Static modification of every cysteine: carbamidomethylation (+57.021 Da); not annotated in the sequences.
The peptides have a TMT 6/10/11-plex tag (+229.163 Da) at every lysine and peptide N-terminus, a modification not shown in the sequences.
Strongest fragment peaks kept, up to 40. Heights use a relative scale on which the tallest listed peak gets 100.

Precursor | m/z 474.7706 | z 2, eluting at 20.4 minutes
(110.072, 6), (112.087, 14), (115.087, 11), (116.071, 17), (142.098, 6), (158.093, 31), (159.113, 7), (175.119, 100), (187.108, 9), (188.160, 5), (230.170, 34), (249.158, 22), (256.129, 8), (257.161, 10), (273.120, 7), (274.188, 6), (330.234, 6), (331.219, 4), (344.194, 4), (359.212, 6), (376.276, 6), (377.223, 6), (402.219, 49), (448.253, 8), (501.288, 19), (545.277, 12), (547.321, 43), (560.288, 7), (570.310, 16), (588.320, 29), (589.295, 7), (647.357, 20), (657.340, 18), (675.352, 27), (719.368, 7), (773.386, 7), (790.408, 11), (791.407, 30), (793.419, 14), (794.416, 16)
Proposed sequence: GDVSSVR
Probability: 99%
Also possible: none
Modifications: only the fixed ones
Formula: C36[13C]4H70N11[15N]O14
Calculated mass: 947.5239 Da
Error: +2.9 ppm
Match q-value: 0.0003
Protein: Xin actin-binding repeat-containing protein 2 (Xirp2, Q4U4S6)
Protein's organism: Mus musculus
Neutral mass: 947.527 Da
Peak annotations: {"175.12": "y1", "274.19": "y2", "448.25": "y4", "547.32": "y5", "402.22": "b2", "501.29": "b3", "588.32": "b4", "675.35": "b5", "158.09": "y1-NH3", "257.16": "y2-NH3", "344.19": "y3-NH3", "570.31": "b4-H2O", "657.34": "b5-H2O", "647.36": "a5", "159.11": "internal-VS-CO", "187.11": "internal-VS", "112.09": "imm. R-NH3", "230.17": "intact tag"}

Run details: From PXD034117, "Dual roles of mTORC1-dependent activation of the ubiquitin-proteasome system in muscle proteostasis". organism=Mus musculus. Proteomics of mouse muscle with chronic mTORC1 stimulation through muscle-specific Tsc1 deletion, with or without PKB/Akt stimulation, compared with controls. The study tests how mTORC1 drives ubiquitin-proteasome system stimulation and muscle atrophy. Sample details: material: skeletal muscle. The proteins were cleaved with trypsin. Spectra from Q Exactive HF.